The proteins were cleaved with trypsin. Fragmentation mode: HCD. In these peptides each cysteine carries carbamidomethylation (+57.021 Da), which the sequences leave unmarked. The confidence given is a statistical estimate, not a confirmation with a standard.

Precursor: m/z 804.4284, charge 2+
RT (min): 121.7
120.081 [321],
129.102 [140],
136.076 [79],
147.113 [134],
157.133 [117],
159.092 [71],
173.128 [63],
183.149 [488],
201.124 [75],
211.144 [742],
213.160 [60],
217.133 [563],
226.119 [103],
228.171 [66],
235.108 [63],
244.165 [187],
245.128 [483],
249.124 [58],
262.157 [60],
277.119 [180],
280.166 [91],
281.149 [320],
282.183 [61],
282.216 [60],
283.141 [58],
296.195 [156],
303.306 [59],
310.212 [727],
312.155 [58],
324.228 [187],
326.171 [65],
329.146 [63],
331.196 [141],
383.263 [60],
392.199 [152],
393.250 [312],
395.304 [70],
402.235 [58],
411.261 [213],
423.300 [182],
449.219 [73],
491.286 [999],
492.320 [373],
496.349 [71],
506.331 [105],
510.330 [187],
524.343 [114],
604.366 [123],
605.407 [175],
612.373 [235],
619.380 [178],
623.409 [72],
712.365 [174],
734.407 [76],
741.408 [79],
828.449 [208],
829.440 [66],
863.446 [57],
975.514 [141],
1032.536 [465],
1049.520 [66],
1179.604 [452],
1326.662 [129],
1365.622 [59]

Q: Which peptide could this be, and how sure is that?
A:
1) ALPFFGFSEPIASPK, confident

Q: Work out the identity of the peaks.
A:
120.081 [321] immonium F,
129.102 [140] y(1)-H2O+,
136.076 [79] unknown,
147.113 [134] y(1)+,
157.133 [117] a(2)+,
159.092 [71] unknown,
173.128 [63] unknown,
183.149 [488] unknown,
201.124 [75] unknown,
211.144 [742] unknown,
213.160 [60] unknown,
217.133 [563] unknown,
226.119 [103] unknown,
228.171 [66] unknown,
235.108 [63] unknown,
244.165 [187] y(2)+,
245.128 [483] unknown,
249.124 [58] unknown,
262.157 [60] unknown,
277.119 [180] unknown,
280.166 [91] unknown,
281.149 [320] unknown,
282.183 [61] b(3)+,
282.216 [60] unknown,
283.141 [58] unknown,
296.195 [156] unknown,
303.306 [59] unknown,
310.212 [727] unknown,
312.155 [58] unknown,
324.228 [187] unknown,
326.171 [65] unknown,
329.146 [63] unknown,
331.196 [141] y(3)+,
383.263 [60] unknown,
392.199 [152] internal-PFF,
393.250 [312] unknown,
395.304 [70] unknown,
402.235 [58] y(4)+,
411.261 [213] unknown,
423.300 [182] unknown,
449.219 [73] internal-PFFG,
491.286 [999] unknown,
492.320 [373] unknown,
496.349 [71] unknown,
506.331 [105] unknown,
510.330 [187] unknown,
524.343 [114] unknown,
604.366 [123] unknown,
605.407 [175] unknown,
612.373 [235] y(6)+,
619.380 [178] unknown,
623.409 [72] unknown,
712.365 [174] y(13)++,
734.407 [76] unknown,
741.408 [79] y(7)+,
828.449 [208] y(8)+,
829.440 [66] unknown,
863.446 [57] unknown,
975.514 [141] y(9)+,
1032.536 [465] y(10)+,
1049.520 [66] unknown,
1179.604 [452] y(11)+,
1326.662 [129] y(12)+,
1365.622 [59] unknown

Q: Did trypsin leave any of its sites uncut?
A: No missed sites.

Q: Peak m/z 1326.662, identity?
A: At m/z 1326.662: y(12)+, corresponding to the last 12 residues (FFGFSEPIASPK), charge 1+.

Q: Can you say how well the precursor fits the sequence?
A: Calc. m/z 804.4270, error +1.7 ppm.

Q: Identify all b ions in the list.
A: b3.